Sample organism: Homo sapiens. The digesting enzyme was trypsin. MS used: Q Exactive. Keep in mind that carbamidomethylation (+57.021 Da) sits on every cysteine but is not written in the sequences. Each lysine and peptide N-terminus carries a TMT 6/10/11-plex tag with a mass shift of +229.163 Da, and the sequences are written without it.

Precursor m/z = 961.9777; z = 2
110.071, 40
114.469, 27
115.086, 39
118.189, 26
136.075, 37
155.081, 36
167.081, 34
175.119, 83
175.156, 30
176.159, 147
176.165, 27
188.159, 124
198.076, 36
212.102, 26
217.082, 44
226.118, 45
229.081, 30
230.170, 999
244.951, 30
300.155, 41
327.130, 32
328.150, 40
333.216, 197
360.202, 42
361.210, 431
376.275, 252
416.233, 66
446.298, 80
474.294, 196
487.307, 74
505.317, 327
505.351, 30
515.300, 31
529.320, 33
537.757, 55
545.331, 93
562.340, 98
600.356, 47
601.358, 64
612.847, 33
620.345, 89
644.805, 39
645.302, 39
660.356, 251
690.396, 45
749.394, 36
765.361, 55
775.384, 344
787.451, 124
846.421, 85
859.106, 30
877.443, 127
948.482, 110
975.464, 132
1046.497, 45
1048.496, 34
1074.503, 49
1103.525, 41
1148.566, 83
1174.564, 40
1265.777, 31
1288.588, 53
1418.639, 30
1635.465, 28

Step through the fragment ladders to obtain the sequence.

Precursor neutral mass is 1921.941 Da (m/z 961.9777, charge state 2+).

y ladder, read from the C-terminal end, beginning with water plus a proton (19.018):
y1 376.275: +357.257 = K(+229.16)
y2 505.317: +129.042 = E
y3 620.345: +115.028 = D
y4 749.394: +129.049 = E
y 877.443: +128.049 = maybe Q, or A + G; order not shown
y 948.482: +71.039 = A
y 1148.566: +200.084 = maybe A + E; order not shown
What remains between the final y ion and the whole peptide (MH+)? 774.38 = residues not identified by this step

From a start of one proton (1.007), the b ions read from the N-terminal end:
b1 361.210: +360.203 = M with the terminal +229.16
b2 474.294: +113.084 = L/I
b3 545.331: +71.037 = A
b4 660.356: +115.025 = D
b5 775.384: +115.028 = D
b6 846.421: +71.037 = A
b7 975.464: +129.043 = E
b8 1046.497: +71.033 = A
b9 1103.525: +57.028 = G
b10 1174.564: +71.039 = A
b12 1418.639: +244.075 = maybe D + E, or M(+15.99) + P; order not shown
Last b -> MH+ - H2O (whole peptide): 486.30 = maybe E + K(+229.16); order not shown

The spectrum is assigned to MLADDAEAGAEDEK, calculated mass 1921.934 Da. Telling L from I takes more than these masses.

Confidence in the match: firm
Ion assignments:
230.170,tag ion
300.155,int(LAD)
333.216,a1
361.210,b1
376.275,y1
446.298,a2
474.294,b2
487.307,y2-H2O
505.317,y2
545.331,b3
620.345,y3
660.356,b4
749.394,y4
775.384,b5
846.421,b6
877.443,y6
948.482,y7
975.464,b7
1046.497,b8
1103.525,b9
1148.566,y9
1174.564,b10
1418.639,b12